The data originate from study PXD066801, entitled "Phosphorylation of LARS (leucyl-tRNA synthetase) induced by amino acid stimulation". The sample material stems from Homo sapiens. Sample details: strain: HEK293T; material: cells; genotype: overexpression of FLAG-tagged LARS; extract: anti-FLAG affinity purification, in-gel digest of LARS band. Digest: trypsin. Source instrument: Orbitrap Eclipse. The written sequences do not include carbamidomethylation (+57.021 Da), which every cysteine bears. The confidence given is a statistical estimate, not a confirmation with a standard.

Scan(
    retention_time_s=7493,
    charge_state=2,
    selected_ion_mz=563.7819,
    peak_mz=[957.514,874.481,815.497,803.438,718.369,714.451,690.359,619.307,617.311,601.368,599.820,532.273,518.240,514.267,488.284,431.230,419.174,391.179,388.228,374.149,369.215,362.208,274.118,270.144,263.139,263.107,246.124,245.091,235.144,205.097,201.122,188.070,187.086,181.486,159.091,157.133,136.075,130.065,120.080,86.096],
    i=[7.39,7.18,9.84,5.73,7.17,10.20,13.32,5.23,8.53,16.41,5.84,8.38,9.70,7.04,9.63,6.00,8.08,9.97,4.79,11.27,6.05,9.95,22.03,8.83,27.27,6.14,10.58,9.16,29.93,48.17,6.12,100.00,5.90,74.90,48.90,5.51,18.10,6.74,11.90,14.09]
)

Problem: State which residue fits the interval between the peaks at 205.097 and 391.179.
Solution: That is a gap of 186.082, so it matches tryptophan (W) (residue mass 186.079).

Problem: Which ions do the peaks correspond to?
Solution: 205.097 y1 +W; 391.179 y2 +W; 263.139 b2 +YV; 362.208 b3 +V; 187.086 y1-H2O; 532.273 b5-H2O; 718.369 b7-H2O; 235.144 a2; 136.075 Y immonium; 159.091 W immonium

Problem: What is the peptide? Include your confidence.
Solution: YVVTSVSWW
Confidence: almost certain
Runners-up: none

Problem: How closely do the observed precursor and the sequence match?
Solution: Taking 563.7820 as the calculated m/z, the error equals -0.2 ppm.

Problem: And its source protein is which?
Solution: Eukaryotic translation initiation factor 3 subunit B (EIF3B, P55884), residues 665 to 673.

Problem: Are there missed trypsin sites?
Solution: None were missed.